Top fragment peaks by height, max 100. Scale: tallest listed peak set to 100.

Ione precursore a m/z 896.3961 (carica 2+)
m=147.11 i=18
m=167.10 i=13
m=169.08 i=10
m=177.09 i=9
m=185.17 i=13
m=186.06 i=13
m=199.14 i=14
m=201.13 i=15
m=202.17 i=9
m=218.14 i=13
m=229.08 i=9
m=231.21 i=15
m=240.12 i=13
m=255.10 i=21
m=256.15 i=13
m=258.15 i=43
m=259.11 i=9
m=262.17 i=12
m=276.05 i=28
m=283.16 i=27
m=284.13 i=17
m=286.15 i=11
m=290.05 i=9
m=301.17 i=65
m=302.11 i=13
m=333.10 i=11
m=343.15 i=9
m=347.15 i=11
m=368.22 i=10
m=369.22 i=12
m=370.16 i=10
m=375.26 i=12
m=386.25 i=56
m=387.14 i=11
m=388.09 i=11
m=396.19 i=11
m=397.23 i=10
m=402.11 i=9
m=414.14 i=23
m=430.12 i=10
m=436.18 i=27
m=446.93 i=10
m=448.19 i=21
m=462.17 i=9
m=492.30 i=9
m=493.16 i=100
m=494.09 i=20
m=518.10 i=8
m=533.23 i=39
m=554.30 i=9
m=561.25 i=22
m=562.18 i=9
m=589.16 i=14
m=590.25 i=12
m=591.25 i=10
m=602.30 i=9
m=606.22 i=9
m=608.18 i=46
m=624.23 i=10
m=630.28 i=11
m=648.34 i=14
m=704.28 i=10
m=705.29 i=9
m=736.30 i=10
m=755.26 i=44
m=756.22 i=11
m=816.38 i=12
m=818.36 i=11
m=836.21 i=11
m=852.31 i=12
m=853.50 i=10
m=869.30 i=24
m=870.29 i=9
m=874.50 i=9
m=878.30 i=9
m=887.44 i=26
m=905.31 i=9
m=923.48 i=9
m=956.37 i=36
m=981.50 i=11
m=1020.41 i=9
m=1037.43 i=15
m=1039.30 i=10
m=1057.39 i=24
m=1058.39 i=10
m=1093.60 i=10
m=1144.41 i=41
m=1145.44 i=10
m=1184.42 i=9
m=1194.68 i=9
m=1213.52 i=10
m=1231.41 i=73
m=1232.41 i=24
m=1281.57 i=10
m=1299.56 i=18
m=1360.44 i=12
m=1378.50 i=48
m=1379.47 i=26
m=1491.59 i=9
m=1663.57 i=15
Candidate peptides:
1) KGDIFSSTSNFDGC(+57.02)EK [99%]
Molecular formula: C75H114N20O29S; Mass error: -0.3 ppm; Backbone bonds with an ion: 15 of 15; Measured neutral mass: 1790.778 Da; Order not fixed by the main ion series: none
Interpreted peaks: 147.11 (y1), 276.05 (y2), 436.18 (y3), 493.16 (y4), 608.18 (y5), 755.26 (y6), 869.30 (y7), 956.37 (y8), 1057.39 (y9), 1144.41 (y10), 1231.41 (y11), 1378.50 (y12), 1491.59 (y13), 1663.57 (y15), 186.06 (b2), 301.17 (b3), 414.14 (b4), 561.25 (b5), 648.34 (b6), 923.48 (b9), 1037.43 (b10), 1184.42 (b11), 1299.56 (b12), 852.31 (y7-17), 169.08 (b2-17), 283.16 (b3-18), 396.19 (b4-18), 630.28 (b6-18), 818.36 (b8-18), 905.31 (b9-18), 1020.41 (b10-17), 1281.57 (b12-18), 386.25 (a4), 533.23 (a5), 887.44 (precursor-18^2), 494.09 (y4 13C), 562.18 (b5 13C), 756.22 (y6 13C), 870.29 (y7 13C), 1058.39 (y9 13C), 1145.44 (y10 13C), 1232.41 (y11 13C), 1379.47 (y12 13C)

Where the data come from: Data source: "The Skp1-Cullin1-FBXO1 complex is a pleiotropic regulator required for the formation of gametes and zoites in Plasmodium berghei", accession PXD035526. organism=Plasmodium berghei anka. Experimental condition: strain: ANKA; extract: anti-HA co-immunoprecipitation. Low-resolution MS/MS; allow 0.5 m/z on fragment masses.